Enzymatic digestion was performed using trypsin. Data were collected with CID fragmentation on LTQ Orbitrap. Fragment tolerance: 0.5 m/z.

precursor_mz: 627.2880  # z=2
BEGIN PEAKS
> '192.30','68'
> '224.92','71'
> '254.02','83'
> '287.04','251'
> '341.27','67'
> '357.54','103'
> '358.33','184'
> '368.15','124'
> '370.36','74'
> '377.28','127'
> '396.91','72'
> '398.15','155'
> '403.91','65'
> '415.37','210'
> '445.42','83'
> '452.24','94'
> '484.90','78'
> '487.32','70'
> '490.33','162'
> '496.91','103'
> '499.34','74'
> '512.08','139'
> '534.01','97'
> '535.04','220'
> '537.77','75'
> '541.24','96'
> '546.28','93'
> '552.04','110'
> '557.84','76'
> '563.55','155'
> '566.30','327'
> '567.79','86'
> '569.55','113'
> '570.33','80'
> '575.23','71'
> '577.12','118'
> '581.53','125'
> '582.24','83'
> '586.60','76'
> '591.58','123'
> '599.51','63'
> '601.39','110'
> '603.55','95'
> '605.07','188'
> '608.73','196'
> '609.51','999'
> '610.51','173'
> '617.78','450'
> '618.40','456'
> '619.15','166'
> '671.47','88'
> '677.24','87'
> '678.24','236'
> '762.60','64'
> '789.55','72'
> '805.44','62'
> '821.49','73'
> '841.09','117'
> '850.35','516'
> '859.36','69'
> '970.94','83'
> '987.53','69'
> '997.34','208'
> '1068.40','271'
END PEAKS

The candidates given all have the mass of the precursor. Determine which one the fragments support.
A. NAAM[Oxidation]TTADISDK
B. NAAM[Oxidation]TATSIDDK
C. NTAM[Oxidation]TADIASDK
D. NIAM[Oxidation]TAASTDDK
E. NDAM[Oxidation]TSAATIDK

Answer: B
Looking at matched b and y ions, we get 9 for A, 12 for B, 3 for C, 3 for D and 3 for E.

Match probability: 99%
Ion assignments: y4 or y9-H2O^2+ 490.33 | y9^2+ 499.34 | y5 577.12 | precursor-H2O^2+ 618.40 | b7 677.24 | y6 678.24 | y8 850.35 | b9-H2O 859.36 | y9 997.34 | y10 1068.40